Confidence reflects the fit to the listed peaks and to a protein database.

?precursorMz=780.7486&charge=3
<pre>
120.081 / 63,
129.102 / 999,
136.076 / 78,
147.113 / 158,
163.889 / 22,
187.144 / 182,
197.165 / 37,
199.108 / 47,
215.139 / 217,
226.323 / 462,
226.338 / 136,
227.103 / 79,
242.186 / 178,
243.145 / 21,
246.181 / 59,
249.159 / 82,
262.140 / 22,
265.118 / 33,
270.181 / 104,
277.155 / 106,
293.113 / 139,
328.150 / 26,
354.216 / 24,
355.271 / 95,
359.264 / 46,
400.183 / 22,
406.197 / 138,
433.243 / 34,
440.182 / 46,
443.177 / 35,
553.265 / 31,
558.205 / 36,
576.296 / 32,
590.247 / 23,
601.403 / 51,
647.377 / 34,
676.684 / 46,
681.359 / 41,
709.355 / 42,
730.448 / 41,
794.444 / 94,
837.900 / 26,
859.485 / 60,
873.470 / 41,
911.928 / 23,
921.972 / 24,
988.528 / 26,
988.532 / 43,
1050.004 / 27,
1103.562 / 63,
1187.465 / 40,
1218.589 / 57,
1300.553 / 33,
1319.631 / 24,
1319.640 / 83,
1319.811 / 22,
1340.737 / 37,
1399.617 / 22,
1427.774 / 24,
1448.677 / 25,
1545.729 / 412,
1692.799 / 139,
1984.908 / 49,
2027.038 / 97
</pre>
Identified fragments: 147.113 y1; 262.140 y2; 576.296 y5; 873.470 y8; 1340.737 y12; 1427.774 y13; 921.972 y18++; 2027.038 y20; 215.139 b2; 129.102 y1-H2O; 187.144 a2
Putative peptide: TLVPSGSAAESPLKEPSLSVQDK
Match confidence: fairly high, 90%
Calculated monoisotopic mass: 2339.2220 Da | Mass error: +0.8 ppm | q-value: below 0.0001 | Order not fixed by the main ion series: T1-L2, P4-S5, G6-E10, P12-E15, P16-L18, S19-Q21
Probably co-isolated: IKIYEFPETDDEEENKLVK (3+, m/z 780.39): 242.186 b2; 246.181 y2; 355.271 b3; 359.264 y3; 601.403 y5; 647.377 b5; 730.448 y6; 794.444 b6; 859.485 y7; 988.532 y8; 1103.562 y9; 1218.589 y10; 1319.631 y11; 1448.677 y12; 1545.729 y13; 1692.799 y14; 1984.908 y16

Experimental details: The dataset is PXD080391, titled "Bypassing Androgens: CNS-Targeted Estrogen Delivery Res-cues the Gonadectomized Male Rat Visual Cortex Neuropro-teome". The sample comes from Rattus norvegicus. Sample details: strain: Brown Norway; material: visual cortex; treatment: orchiectomy. The enzyme used for digestion was trypsin. Run on Orbitrap Exploris 480.